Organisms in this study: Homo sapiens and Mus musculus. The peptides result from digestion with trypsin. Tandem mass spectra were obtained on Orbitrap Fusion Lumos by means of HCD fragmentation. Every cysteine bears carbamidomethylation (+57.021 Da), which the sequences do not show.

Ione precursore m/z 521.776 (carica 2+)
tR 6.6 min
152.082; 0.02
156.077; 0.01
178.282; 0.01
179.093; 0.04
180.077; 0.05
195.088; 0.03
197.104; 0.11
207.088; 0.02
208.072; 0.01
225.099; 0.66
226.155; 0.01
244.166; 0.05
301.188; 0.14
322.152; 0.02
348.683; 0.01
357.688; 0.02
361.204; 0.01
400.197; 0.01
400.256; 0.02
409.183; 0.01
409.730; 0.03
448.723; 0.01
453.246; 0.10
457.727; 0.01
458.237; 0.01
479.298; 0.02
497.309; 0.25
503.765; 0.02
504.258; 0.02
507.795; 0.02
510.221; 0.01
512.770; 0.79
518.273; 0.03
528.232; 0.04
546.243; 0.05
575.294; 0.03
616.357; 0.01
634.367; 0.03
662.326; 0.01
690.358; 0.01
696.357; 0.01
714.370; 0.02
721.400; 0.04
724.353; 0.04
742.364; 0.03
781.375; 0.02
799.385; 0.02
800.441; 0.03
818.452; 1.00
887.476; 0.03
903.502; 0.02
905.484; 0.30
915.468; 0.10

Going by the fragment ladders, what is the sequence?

Given a precursor m/z of 521.776 and a charge of 2+, the neutral mass equals 1041.537 Da.

y-ion series, C-terminus onward, starting at 19.018 (water plus a proton):
y2 244.166: +225.148 = tentatively K + P, order unknown
y3 301.188: +57.022 = G
y4 400.256: +99.068 = V
y5 497.309: +97.053 = P
y6 634.367: +137.058 = H
y7 721.400: +87.033 = S
y8 818.452: +97.052 = P
y9 905.484: +87.032 = S
What is left from the last y ion to MH+: 137.06 = H

Beginning at a proton (1.007), read the b ions from the N-terminus:
b2 225.099: +224.092 = tentatively H + S, order unknown
b3 322.152: +97.053 = P
b4 409.183: +87.031 = S
b5 546.243: +137.060 = H
b7 742.364: +196.121 = tentatively P + V, order unknown
b8 799.385: +57.021 = G
End of the b ladder to MH+ - H2O: 225.15 = tentatively K + P, order unknown

Combined: HSPSHPVG[225.148]. These steps give only the mass of each gap.

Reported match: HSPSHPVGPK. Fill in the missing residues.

PK accounts for the 225.148 gap (calc. 225.148).
The whole peptide comes to 1041.536 Da, against 1041.537 measured.

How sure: very high
Ions assigned: {"197.104": "a2", "207.088": "b2-H2O", "225.099": "b2", "226.155": "y2-H2O", "244.166": "y2", "301.188": "y3", "322.152": "b3", "361.204": "y7++", "400.197": "b8++", "400.256": "y4", "409.183": "b4", "409.730": "y8++", "448.723": "b9++", "453.246": "y9++", "497.309": "y5", "512.770": "prec-H2O++", "518.273": "internal-PSHPV", "528.232": "b5-H2O", "546.243": "b5", "575.294": "internal-PSHPVG", "634.367": "y6", "714.370": "a7", "721.400": "y7", "724.353": "b7-H2O", "742.364": "b7", "781.375": "b8-H2O", "799.385": "b8", "800.441": "y8-H2O", "818.452": "y8", "887.476": "y9-H2O", "905.484": "y9"}